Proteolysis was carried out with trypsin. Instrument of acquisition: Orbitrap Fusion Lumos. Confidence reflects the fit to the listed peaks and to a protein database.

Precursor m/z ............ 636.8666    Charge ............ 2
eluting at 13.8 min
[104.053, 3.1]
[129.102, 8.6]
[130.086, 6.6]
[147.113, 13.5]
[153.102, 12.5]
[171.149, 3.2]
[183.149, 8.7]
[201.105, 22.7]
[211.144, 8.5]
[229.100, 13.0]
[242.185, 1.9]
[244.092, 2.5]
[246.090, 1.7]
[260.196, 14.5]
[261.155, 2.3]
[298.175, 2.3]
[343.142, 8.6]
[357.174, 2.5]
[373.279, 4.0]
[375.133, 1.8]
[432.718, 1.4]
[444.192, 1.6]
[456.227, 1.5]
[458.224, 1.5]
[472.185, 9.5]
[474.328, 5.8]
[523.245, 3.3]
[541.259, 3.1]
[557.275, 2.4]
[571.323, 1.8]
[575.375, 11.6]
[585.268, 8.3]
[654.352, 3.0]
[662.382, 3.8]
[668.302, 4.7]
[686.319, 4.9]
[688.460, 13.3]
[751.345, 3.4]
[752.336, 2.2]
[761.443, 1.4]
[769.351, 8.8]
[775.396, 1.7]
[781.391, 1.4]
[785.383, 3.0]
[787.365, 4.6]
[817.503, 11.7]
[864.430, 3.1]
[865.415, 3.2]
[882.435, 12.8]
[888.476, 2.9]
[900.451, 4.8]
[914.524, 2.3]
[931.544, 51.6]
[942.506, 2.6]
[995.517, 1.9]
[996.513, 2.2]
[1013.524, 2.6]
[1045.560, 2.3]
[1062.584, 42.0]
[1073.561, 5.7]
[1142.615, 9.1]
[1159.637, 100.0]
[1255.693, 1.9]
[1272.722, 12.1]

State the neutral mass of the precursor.
A neutral mass of 1271.719 Da follows from (m/z − 1.00728) × 2.

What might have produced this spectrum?
  IPMNELTTILK (high, 99%)

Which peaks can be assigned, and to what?
y1 147.113
y2 260.196
y3 373.279
y4 474.328
y5 575.375
y6 688.460
y7 817.503
y8 931.544
y9 1062.584
y10 1159.637
b2 211.144
b4 456.227
b5 585.268
b8 900.451
b9 1013.524
y1-H2O 129.102
y1-NH3 130.086
y2-H2O 242.185
y8-NH3 914.524
y9-NH3 1045.560
y10-NH3 1142.615
y10-H2O++ 571.323
b7-H2O 781.391
b8-H2O 882.435
b9-H2O 995.517
b9-NH3 996.513
a2 183.149
a5 557.275
precursor 1272.722
internal PM-CO 201.105
internal PM 229.100
internal NE 244.092
internal MN 246.090
internal PMN 343.142
internal NEL 357.174
internal MNE 375.133
internal NELT 458.224
internal PMNE 472.185
internal PMNELT 686.319
imm(M) 104.053